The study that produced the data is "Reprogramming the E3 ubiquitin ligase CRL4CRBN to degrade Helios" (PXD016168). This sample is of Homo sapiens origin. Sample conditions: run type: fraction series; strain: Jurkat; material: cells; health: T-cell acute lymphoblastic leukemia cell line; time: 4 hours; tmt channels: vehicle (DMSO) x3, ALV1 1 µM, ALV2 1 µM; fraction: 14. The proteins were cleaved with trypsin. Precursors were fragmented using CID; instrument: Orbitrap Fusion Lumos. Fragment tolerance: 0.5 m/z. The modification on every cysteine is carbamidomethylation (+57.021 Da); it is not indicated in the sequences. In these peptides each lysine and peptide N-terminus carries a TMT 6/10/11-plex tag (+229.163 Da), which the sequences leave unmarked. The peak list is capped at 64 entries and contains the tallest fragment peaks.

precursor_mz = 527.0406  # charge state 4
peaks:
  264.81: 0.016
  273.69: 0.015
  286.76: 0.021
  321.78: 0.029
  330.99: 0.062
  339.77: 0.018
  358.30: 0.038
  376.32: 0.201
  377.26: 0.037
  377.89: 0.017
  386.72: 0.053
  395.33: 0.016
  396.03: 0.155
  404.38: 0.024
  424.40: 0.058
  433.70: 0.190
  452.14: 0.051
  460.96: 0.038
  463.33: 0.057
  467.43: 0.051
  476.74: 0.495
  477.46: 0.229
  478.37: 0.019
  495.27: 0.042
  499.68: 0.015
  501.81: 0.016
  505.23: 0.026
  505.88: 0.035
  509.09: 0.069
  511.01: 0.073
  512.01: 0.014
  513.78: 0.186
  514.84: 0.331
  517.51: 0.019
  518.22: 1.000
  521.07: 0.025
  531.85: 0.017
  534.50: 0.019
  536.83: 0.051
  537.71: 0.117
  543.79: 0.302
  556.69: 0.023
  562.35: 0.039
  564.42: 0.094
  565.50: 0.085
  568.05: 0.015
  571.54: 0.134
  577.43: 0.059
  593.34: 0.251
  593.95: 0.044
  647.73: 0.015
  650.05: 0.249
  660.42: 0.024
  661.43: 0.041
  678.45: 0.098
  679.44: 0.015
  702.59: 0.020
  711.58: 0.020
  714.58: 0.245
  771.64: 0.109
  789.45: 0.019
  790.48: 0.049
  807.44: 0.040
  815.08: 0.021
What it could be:
- RADESHFLIENSTK [high]
PTMs: only the fixed ones; Elemental formula: C86[13C]8H151N23[15N]2O29; Share of listed intensity explained: 55%; Backbone bonds with an ion: 8 of 13; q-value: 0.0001; Protein match: DNA topoisomerase 2-binding protein 1 (TOPBP1, Q92547); Protein positions: 730-743; Neutral mass: 2104.133 Da
Fragment assignments:
- 376.32: y1
- 477.46: y2
- 564.42: y3
- 678.45: y4
- 807.44: y5
- 286.76: b3^2+
- 536.83: b7^2+
- 593.34: b8^2+
- 396.03: b8^3+
- 650.05: b9^2+
- 433.70: b9^3+
- 714.58: b10^2+
- 476.74: b10^3+
- 771.64: b11^2+
- 514.84: b11^3+
- 815.08: b12^2+
- 543.79: b12^3+
- 660.42: y4-H2O
- 661.43: y4-NH3
- 790.48: y5-NH3
- 377.26: y1 isotope
- 478.37: y2 isotope
- 679.44: y4 isotope